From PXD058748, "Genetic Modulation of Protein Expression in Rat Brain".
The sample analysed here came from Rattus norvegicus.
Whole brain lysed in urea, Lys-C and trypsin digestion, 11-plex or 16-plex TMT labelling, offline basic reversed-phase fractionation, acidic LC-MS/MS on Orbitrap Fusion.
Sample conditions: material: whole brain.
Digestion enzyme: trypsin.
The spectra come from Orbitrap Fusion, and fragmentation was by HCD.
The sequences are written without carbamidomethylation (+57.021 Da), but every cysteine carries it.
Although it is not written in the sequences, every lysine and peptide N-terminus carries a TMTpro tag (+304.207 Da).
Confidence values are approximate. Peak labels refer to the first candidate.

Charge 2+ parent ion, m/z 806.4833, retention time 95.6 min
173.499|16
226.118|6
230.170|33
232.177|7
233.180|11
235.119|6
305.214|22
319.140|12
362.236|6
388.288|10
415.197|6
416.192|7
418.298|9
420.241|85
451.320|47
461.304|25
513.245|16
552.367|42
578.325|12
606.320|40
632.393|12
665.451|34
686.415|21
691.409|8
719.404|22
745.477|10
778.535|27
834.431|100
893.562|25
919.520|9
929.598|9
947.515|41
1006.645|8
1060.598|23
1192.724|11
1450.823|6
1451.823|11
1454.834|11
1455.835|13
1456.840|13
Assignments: [(451.32, "y1+ +K"), (552.37, "y2+ +T"), (665.45, "y3+ +L"), (778.54, "y4+ +I"), (893.56, "y5+ +D"), (1006.65, "y6+ +I"), (1192.72, "y7+ +W"), (420.24, "b1+ +D"), (606.32, "b2+ +W"), (719.40, "b3+ +I"), (834.43, "b4+ +D"), (947.52, "b5+ +I"), (1060.60, "b6+ +L"), (578.33, "a2+"), (691.41, "a3+"), (919.52, "a5+"), (415.20, "int(WID)"), (305.21, "tag ion")]
Leading candidate: DWIDILTK, almost certain
Molecular formula: C63[13C]14H124N12[15N]4O20
Precursor mass error: -0.5 ppm
Share of listed intensity explained: 68%
Backbone bonds with an ion: 7 of 7
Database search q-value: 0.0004
Protein: Ras GTPase-activating protein 3 (Rasa3, Q9QYJ2)
Position in protein: 667-674
Species: Rattus norvegicus
Observed mass: 1610.952 Da
Order taken from the database: none